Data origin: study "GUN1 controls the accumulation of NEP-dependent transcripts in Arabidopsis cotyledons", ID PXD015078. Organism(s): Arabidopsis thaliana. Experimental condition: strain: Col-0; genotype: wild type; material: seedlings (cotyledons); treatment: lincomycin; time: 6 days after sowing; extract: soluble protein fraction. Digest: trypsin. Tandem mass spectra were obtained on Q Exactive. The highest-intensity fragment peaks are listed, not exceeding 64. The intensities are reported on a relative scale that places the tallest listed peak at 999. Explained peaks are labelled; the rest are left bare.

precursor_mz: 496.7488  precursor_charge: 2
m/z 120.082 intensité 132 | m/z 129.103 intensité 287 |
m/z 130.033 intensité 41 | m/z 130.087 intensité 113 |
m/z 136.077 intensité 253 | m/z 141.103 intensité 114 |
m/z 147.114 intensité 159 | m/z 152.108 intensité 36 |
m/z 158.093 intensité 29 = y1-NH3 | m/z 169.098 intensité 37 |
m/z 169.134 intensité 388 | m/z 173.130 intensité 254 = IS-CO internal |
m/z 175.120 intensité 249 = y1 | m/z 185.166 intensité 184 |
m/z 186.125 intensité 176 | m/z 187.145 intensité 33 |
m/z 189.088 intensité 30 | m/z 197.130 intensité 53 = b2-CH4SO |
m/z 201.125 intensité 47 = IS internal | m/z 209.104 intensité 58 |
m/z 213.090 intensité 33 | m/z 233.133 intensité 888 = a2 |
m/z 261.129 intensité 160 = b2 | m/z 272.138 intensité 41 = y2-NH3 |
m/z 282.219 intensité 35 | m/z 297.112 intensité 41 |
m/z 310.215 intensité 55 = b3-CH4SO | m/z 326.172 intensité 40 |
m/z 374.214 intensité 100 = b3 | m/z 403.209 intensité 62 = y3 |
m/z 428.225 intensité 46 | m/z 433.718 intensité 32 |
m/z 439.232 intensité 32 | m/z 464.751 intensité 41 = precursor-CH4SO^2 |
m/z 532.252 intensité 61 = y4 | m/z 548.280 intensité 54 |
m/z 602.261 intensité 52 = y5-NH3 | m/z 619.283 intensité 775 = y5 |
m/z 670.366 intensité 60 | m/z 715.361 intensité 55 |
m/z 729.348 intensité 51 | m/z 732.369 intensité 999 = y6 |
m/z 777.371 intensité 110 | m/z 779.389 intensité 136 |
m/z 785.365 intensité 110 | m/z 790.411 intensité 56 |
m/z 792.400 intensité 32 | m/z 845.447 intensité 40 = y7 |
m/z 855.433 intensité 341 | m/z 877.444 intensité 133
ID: M[Oxidation]IISENNR [confident]
Monoisotopic mass: 991.4757 Da; Precursor mass error: +7.4 ppm; Intensity explained: 53%; Cleavages seen: 6 of 7; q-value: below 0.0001; Residues whose order the peaks leave open: none